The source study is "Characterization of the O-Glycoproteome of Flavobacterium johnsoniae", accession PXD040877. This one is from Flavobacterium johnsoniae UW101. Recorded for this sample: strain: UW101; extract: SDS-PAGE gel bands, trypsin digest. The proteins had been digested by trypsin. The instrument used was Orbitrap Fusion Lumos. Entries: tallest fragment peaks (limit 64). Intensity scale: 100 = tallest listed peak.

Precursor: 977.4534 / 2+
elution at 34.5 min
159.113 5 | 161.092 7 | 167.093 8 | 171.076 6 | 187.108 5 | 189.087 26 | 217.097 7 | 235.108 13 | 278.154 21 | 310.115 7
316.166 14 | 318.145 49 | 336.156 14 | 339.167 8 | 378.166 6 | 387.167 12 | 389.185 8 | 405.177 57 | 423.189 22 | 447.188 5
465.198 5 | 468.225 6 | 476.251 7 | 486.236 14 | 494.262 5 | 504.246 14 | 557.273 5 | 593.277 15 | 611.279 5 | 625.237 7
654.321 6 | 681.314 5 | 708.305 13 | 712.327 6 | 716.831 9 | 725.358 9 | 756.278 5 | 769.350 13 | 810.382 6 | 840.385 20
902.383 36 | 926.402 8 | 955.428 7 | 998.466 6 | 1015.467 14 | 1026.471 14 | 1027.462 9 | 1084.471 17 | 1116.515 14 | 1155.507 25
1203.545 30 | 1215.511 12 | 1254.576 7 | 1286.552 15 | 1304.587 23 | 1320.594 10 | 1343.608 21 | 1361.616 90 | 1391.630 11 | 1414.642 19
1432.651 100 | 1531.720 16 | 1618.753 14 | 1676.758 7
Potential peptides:
1. STFSVAGTSTLH(+57.02)DWEMK: likely, 75%
Measured neutral mass: 1952.892 Da
Peak identities:
m/z 278.154: y2
m/z 593.277: y4
m/z 708.305: y5
m/z 902.383: y6
m/z 1015.467: y7
m/z 1116.515: y8
m/z 1203.545: y9
m/z 1304.587: y10
m/z 1432.651: y12
m/z 716.831: y12^2
m/z 1531.720: y13
m/z 1618.753: y14
m/z 189.087: b2
m/z 336.156: b3
m/z 423.189: b4
m/z 1676.758: b15
m/z 389.185: y3-H2O
m/z 1414.642: y12-H2O
m/z 171.076: b2-H2O
m/z 318.145: b3-H2O
m/z 405.177: b4-H2O
m/z 504.246: b5-H2O
m/z 161.092: a2
m/z 159.113: SV-CO internal
m/z 187.108: SV internal
m/z 217.097: FS-H2O internal
m/z 235.108: FS internal
m/z 310.115: H(+57.02)D internal
m/z 625.237: H(+57.02)DWE internal